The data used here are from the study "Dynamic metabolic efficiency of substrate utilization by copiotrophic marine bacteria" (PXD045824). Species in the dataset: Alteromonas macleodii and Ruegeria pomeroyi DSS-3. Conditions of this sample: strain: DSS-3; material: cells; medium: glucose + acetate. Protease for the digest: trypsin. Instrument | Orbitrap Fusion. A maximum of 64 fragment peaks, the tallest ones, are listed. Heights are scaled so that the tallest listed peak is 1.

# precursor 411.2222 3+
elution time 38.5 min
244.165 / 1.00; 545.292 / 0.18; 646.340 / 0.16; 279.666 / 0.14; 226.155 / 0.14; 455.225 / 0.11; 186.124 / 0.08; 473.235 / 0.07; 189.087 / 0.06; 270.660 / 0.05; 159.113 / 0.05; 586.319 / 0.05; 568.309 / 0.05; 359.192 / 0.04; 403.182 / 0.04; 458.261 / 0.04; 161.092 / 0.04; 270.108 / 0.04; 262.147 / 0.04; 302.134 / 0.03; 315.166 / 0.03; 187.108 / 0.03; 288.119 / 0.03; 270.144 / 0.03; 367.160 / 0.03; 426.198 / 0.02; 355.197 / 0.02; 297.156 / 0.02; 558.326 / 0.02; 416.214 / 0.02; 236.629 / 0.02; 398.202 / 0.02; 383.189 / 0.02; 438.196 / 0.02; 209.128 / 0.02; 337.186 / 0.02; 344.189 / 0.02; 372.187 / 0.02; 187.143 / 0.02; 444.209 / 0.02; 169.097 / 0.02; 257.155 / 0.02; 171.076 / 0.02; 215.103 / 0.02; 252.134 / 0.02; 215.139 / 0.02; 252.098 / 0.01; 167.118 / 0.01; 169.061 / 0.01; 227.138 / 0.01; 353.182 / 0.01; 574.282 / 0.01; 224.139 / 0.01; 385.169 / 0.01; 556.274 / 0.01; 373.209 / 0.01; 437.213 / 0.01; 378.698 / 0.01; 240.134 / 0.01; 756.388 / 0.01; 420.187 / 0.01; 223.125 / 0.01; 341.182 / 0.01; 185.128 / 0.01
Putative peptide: GKEGTITSVDPK (confidence 99%)
Modifications: none
Molecular formula: C52H90N14O20
Mass error: -0.7 ppm
Share of listed intensity explained: 79%
Cleavages seen: 9 of 11
Organism: Ruegeria pomeroyi
Observed mass: 1230.645 Da
Order taken from the database: G1-K2, P11-K12
Annotation: int(SV-CO) 159.113, int(TS-CO) 161.092, b2-NH3 169.097, int(TS-H2O) 171.076, b2 186.124, int(SV) 187.108, int(TI-CO) 187.143, int(TS) 189.087, int(VD) 215.103, int(TI) 215.139, y2-H2O 226.155, y2-NH3 227.138, y2 244.165, int(EGT-H2O) 270.108, int(EGT) 288.119, b3-H2O 297.156, int(SVD) 302.134, b3 315.166, y3-H2O 341.182, b7^2+ 344.189, y3 359.192, b4 372.187, int(GTIT) 373.209, b8-H2O^2+ 378.698, int(TSVD) 403.182, int(KEGT) 416.214, b5-H2O 455.225, y4 458.261, b5 473.235, y5 545.292, a6 558.326, b6-H2O 568.309, b6 586.319, y6 646.340, b8-H2O 756.388